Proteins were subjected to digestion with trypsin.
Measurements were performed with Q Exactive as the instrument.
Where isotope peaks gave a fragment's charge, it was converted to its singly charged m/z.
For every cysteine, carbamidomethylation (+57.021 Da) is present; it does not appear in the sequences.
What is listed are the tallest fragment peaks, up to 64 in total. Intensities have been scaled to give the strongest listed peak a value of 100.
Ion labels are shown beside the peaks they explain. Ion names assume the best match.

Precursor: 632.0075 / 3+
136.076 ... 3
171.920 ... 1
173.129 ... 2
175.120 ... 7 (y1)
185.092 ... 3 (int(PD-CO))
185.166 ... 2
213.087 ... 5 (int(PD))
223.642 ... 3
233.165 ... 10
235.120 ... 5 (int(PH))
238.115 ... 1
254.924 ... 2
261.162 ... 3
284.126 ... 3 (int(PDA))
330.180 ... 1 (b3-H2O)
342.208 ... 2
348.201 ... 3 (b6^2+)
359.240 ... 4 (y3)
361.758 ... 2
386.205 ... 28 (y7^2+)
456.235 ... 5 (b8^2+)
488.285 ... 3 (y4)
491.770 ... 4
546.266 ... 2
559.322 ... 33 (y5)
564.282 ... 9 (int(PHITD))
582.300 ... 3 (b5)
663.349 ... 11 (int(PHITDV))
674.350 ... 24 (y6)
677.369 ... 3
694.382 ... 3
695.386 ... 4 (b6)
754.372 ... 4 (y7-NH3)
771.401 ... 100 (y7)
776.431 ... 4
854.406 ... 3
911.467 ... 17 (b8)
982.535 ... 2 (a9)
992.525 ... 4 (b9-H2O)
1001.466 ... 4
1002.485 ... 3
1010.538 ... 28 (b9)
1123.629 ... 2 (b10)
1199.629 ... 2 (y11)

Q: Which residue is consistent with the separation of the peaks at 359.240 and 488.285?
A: Peak-to-peak difference 129.045; matches glutamate (E), residue mass 129.043.

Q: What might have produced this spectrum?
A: FSIPHITDVLPDAEAIR [very strong, 99%]

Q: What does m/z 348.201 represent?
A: That peak, m/z 348.201, is b6^2+: the first 6 residues (FSIPHI), charge 2+.

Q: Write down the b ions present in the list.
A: b5, b6, b8, b9 and b10.